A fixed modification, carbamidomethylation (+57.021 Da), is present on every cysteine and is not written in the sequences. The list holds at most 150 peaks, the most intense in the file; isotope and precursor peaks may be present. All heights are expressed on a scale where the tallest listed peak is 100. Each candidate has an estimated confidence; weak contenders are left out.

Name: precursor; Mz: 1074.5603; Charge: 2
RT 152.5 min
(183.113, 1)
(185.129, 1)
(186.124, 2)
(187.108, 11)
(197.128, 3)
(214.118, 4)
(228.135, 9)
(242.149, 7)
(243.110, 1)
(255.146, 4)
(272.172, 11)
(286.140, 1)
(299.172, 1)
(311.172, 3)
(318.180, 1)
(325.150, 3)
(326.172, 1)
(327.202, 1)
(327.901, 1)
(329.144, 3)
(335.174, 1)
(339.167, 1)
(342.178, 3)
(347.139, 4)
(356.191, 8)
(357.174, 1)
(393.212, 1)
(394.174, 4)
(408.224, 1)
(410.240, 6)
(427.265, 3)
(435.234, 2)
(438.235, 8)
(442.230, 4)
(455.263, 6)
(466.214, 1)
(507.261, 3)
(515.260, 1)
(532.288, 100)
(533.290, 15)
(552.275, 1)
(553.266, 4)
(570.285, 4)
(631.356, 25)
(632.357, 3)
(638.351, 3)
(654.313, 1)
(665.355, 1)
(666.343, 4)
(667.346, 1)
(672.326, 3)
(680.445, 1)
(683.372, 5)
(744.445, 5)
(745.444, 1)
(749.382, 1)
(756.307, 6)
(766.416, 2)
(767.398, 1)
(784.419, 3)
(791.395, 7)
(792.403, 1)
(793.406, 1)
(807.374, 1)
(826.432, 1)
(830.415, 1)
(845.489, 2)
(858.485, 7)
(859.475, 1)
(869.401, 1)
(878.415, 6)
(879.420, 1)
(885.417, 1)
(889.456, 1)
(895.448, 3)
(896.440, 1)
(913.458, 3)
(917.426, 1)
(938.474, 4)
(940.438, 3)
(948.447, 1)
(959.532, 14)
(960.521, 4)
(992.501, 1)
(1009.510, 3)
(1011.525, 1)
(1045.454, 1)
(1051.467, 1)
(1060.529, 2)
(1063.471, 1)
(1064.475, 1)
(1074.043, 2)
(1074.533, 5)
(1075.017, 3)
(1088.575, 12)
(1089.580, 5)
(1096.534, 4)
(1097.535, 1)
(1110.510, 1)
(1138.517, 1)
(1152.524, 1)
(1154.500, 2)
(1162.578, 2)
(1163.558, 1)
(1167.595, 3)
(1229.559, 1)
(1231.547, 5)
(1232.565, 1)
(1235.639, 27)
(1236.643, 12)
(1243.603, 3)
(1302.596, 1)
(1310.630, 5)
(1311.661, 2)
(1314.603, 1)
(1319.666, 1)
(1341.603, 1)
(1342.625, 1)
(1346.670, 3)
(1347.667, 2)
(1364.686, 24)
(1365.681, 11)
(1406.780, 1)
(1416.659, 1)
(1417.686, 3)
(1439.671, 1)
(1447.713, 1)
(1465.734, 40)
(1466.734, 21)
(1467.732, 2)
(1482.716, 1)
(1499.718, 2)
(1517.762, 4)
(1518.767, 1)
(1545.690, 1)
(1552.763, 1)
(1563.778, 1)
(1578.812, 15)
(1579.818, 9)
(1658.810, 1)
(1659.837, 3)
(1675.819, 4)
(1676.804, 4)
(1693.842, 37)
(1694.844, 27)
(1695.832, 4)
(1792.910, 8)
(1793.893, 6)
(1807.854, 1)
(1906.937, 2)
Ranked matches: {"GALNVDLTEFQ(deam)TNLVPYPR": "almost certain, 99%"}
PTMs: deamidation on Q11 | Calculated mass: 2147.0899 Da | Precursor mass error: +7.5 ppm
Ion assignments:
* 185.129 = int. AL
* 186.124 = int. NV-CO
* 197.128 = int. VP
* 214.118 = int. NV
* 228.135 = int. LN
* 242.149 = b3
* 255.146 = y2-NH3
* 272.172 = y2
* 299.172 = int. ALN
* 327.202 = int. LNV
* 329.144 = int. NVD
* 339.167 = b4-NH3
* 356.191 = b4
* 427.265 = a5
* 435.234 = y3
* 438.235 = b5-NH3
* 442.230 = int. LNVD
* 455.263 = b5
* 515.260 = y4-NH3
* 532.288 = y4
* 533.290 = y4 iso1
* 552.275 = b6-H2O
* 553.266 = b6-NH3
* 570.285 = b6
* 631.356 = y5
* 632.357 = y5 iso1
* 665.355 = b7-H2O
* 666.343 = b7-NH3
* 667.346 = b7-NH3 iso1
* 683.372 = b7
* 744.445 = y6
* 745.444 = y6 iso1
* 766.416 = b8-H2O
* 767.398 = b8-NH3
* 784.419 = b8
* 858.485 = y7
* 895.448 = b9-H2O
* 896.440 = b9-NH3
* 913.458 = b9
* 959.532 = y8
* 1060.529 = b10
* 1088.575 = y9
* 1089.580 = y9 iso1
* 1235.639 = y10
* 1236.643 = y10 iso1
* 1346.670 = y11-H2O
* 1347.667 = y11-H2O iso1
* 1364.686 = y11
* 1365.681 = y11 iso1
* 1447.713 = y12-H2O
* 1465.734 = y12
* 1466.734 = y12 iso1
* 1467.732 = y12 iso2
* 1517.762 = b14
* 1518.767 = b14 iso1
* 1578.812 = y13
* 1579.818 = y13 iso1
* 1675.819 = y14-H2O
* 1693.842 = y14
* 1694.844 = y14 iso1
* 1792.910 = y15
* 1906.937 = y16

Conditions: Taxonomy: Homo sapiens. Recorded for this sample: run type: fraction series; material: cell lysate tryptic digest; method: 2D SCX-RP UHPLC-MS/MS, long gradients; fraction: SCX 20 mM salt step. The data were collected using HCD fragmentation.